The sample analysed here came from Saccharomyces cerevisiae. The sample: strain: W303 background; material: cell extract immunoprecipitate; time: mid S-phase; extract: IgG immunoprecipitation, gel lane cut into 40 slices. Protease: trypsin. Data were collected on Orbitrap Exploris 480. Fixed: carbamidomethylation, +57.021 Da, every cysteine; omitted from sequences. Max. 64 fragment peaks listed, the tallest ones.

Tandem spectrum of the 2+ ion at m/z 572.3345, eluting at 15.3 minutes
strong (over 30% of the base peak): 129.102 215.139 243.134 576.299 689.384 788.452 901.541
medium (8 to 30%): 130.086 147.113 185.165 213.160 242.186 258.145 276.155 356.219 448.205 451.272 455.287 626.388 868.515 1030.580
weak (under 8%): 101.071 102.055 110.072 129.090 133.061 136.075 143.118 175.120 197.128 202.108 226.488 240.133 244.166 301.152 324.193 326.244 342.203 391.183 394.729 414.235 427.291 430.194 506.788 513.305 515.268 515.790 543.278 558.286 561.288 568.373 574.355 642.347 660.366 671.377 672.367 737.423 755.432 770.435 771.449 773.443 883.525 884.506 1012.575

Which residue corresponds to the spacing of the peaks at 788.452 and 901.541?
Between the peaks lies a gap of 113.089, matching leucine or isoleucine (L/I), for which the residue mass is 113.084.

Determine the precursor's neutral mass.
1142.654 Da; that is (m/z − 1.00728) times 2.

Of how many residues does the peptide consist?
The peptide is 10 residues long.

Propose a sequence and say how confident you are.
1. LEIVLKGDEK (very high)

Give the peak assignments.
  102.055 immonium E
  129.102 y1-H2O
  130.086 y1-NH3
  147.113 y1
  185.165 internal IV-CO
  213.160 internal IV
  215.139 a2
  242.186 internal LK
  243.134 b2
  258.145 y2-H2O
  276.155 y2
  301.152 internal KGD
  324.193 internal EIV-H2O
  326.244 internal IVL
  342.203 internal EIV
  356.219 b3
  391.183 y3
  394.729 y7++
  414.235 internal LKGD
  427.291 a4
  430.194 y4-H2O
  448.205 y4
  451.272 y8++
  455.287 b4
  506.788 y9-H2O++
  515.790 y9++
  558.286 y5-H2O
  568.373 b5
  576.299 y5
  671.377 y6-H2O
  689.384 y6
  770.435 y7-H2O
  788.452 y7
  868.515 b8
  883.525 y8-H2O
  884.506 y8-NH3
  901.541 y8
  1012.575 y9-H2O
  1030.580 y9

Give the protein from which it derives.
Elongation factor 2 (EFT1, P32324), residues 303 to 312.